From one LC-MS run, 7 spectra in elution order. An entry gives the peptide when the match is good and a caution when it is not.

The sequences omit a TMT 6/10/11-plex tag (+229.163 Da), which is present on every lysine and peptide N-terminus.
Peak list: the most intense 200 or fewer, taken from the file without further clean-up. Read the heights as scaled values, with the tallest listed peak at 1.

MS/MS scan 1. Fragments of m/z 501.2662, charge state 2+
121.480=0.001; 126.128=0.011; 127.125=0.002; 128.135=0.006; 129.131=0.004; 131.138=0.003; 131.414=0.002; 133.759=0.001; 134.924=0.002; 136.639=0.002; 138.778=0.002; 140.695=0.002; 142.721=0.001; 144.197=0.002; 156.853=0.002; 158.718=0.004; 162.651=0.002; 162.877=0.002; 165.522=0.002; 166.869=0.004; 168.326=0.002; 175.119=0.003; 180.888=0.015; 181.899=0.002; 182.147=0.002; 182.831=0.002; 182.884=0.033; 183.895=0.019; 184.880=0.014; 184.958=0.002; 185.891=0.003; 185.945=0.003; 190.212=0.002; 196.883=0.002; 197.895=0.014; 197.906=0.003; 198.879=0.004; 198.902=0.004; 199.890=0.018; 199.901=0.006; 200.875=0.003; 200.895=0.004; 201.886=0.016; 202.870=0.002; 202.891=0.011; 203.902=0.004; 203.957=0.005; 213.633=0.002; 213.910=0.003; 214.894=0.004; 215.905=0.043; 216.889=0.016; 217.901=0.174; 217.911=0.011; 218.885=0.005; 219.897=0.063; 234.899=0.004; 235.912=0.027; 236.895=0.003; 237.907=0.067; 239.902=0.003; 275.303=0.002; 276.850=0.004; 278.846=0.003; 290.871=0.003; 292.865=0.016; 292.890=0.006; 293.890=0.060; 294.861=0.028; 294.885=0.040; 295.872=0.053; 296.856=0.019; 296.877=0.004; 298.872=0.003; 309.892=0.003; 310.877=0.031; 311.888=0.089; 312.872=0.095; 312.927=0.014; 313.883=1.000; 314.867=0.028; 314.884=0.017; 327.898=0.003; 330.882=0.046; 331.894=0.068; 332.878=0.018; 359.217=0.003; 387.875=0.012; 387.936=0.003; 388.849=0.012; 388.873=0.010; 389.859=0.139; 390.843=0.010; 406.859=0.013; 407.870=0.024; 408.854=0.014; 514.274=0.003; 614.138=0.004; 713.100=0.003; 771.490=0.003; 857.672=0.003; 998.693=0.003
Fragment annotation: 175.12 -> y1+ +R | 514.27 -> y5+ | 359.22 -> b1+ +E | 126.13 -> tag reporter | 127.13 -> tag reporter | 128.14 -> tag reporter | 129.13 -> tag reporter | 131.14 -> tag reporter
Proposed peptide: EEPGGQR (confidence 50%)

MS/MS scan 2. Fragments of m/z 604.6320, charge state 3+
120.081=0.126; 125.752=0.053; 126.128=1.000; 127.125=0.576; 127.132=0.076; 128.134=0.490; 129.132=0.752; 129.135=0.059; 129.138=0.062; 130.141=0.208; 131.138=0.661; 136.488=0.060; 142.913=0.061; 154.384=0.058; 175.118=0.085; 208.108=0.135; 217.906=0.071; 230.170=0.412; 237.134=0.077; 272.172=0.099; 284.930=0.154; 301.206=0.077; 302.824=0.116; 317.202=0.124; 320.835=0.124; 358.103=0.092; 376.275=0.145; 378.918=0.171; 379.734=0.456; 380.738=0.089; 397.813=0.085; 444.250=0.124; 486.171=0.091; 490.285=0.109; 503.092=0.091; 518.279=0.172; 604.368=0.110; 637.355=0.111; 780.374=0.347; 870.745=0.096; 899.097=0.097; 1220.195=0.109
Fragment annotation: 175.12 -> y1+ +R | 272.17 -> y2+ +P | 317.20 -> b1+ +S | 518.28 -> b3+ +SN | 780.37 -> b5+ +FD | 490.29 -> a3+ | 604.37 -> internal-PPRRP | 120.08 -> Imm-F | 230.17 -> cleaved tag | 126.13 -> tag reporter | 127.13 -> tag reporter | 127.13 -> tag reporter | 128.13 -> tag reporter | 129.13 -> tag reporter | 129.14 -> tag reporter | 129.14 -> tag reporter | 130.14 -> tag reporter | 131.14 -> tag reporter
Proposed peptide: SSNFDSS[+79.9663]PPRRPR (confidence 60%); else SSNFDS[+79.9663]SPPRRPR (confidence 25%)
Positional isomers that this scan does not fully resolve.

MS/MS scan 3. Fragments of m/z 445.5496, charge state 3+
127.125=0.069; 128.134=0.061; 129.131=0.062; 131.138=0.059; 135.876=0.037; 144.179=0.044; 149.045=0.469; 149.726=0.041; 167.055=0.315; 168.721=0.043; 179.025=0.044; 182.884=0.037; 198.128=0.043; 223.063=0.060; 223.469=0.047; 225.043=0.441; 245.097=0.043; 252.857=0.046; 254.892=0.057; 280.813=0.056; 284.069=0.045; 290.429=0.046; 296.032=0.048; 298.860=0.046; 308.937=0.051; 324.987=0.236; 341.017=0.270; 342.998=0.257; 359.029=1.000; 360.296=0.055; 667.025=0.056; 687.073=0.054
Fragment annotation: -
Proposed peptide: unassigned

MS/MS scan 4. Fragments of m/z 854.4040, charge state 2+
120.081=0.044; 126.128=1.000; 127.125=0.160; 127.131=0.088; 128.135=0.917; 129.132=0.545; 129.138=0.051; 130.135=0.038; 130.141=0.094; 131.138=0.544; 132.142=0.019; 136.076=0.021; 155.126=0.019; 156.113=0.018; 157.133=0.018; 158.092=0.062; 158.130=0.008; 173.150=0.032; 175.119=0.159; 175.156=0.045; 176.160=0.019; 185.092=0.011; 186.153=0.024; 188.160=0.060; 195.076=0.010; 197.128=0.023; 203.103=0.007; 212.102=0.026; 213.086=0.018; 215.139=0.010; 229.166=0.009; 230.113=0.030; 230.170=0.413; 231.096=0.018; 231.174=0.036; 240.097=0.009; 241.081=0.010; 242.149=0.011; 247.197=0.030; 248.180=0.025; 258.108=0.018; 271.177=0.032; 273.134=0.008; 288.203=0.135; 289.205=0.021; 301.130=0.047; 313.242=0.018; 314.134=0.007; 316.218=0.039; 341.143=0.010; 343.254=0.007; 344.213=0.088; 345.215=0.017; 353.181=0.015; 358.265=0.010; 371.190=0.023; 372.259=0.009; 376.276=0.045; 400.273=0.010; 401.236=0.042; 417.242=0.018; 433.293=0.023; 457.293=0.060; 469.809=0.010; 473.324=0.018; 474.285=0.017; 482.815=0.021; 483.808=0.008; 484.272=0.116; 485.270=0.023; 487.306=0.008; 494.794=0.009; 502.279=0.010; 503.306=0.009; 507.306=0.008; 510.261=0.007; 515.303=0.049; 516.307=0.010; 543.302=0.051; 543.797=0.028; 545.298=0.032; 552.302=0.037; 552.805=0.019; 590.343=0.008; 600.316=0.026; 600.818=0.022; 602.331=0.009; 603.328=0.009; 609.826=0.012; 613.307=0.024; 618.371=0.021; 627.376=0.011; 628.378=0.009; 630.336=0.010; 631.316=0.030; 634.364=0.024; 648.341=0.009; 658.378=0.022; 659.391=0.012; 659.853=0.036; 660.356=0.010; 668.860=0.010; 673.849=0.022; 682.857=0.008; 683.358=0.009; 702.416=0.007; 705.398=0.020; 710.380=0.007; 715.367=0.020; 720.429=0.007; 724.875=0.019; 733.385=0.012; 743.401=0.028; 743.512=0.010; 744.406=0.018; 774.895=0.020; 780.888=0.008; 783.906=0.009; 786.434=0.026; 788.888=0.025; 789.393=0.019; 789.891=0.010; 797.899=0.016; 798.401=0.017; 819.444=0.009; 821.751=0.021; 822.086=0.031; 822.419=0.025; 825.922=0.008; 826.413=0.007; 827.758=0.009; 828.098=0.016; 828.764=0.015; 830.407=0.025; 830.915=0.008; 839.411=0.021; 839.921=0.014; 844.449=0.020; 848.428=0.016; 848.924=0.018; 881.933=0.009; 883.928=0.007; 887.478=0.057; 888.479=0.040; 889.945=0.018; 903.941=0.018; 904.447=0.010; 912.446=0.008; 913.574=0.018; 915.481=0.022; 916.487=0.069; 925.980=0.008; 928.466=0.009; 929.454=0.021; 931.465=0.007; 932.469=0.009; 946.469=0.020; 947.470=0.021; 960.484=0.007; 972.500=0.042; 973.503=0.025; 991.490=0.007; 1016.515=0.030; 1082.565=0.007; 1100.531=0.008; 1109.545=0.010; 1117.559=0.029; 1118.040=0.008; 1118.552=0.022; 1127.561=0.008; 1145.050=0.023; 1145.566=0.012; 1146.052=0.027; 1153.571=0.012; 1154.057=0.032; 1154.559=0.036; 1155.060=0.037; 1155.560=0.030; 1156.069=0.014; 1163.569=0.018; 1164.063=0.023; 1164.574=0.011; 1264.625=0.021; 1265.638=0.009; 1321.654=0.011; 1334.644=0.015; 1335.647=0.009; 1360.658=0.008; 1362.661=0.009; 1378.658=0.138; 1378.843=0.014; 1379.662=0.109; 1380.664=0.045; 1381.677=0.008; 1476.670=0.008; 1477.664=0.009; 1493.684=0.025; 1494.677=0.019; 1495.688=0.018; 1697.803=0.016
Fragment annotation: 175.12 -> y1+ +R | 288.20 -> y2+ +I | 417.24 -> y3+ +E | 627.38 -> y5+ +PL | 400.27 -> b2+ +VA | 515.30 -> b3+ +D | 158.09 -> y1-NH3+ | 271.18 -> y2-NH3+ | 932.47 -> y8-H2O+ | 487.31 -> a3+ | 136.08 -> Imm-Y | 230.17 -> cleaved tag | 126.13 -> tag reporter | 127.13 -> tag reporter | 127.13 -> tag reporter | 128.14 -> tag reporter | 129.13 -> tag reporter | 129.14 -> tag reporter | 130.14 -> tag reporter | 130.14 -> tag reporter | 131.14 -> tag reporter | 132.14 -> tag reporter M+1 | 231.17 -> cleaved tag M+1 | 289.21 -> y2+ M+1 | 516.31 -> b3+ M+1
Proposed peptide: VADY[+79.9663]S[+79.9663]VGPLEIR (confidence 60%)

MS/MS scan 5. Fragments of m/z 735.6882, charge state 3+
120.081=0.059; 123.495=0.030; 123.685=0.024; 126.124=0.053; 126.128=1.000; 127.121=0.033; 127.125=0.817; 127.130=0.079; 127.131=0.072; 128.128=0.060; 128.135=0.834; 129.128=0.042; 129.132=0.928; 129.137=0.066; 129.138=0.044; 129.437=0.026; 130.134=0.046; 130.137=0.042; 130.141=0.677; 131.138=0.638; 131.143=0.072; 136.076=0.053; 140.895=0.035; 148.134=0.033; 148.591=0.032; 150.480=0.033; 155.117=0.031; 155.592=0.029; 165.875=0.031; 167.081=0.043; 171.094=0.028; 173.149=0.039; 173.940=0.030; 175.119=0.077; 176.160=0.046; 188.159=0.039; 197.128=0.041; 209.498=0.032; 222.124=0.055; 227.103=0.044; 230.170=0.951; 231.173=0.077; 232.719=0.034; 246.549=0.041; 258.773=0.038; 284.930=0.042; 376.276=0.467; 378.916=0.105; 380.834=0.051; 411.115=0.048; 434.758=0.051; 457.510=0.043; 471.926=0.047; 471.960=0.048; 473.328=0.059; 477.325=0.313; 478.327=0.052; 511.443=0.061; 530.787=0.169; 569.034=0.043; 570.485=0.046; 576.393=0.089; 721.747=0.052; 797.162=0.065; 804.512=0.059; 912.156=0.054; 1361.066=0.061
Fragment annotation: -
Proposed peptide: no confident match

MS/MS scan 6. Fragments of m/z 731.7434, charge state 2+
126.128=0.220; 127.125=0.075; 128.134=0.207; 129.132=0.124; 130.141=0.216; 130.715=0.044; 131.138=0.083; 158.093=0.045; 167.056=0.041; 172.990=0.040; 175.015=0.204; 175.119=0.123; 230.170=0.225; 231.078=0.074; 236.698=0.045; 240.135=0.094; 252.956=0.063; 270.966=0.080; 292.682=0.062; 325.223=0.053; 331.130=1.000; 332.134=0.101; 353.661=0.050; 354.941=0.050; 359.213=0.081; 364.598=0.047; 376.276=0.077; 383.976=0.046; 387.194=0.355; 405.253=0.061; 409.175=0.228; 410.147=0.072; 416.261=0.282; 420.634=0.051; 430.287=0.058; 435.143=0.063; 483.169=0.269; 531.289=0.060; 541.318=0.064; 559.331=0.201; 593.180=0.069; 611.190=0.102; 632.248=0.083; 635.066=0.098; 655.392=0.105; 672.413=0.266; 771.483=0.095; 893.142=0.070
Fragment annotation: -
Proposed peptide: no peptide assigned

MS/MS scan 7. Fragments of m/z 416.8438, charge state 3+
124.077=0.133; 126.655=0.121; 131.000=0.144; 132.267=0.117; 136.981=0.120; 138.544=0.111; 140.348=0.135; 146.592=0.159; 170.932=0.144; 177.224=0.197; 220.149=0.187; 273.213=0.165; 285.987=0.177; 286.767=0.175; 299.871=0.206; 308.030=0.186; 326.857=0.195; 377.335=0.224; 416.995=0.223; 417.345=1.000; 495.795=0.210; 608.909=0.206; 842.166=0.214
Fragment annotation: -
Proposed peptide: none found

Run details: The specimen is from Arabidopsis thaliana. Thylakoid membrane proteins digested, TMT 6-plex labelled, mid-pH RPLC fractionated (24 concatenated fractions, 12 combined for Fe3+-NTA IMAC phosphopeptide enrichment); nanoLC (100 cm C18, 240 min gradient) Q Exactive HCD data-dependent acquisition. Sample conditions: material: leaf thylakoid membrane; extract: phosphopeptides (Fe3+-NTA IMAC enrichment); fraction: 03. Proteolysis was carried out with trypsin. For these measurements the instrument was Q Exactive.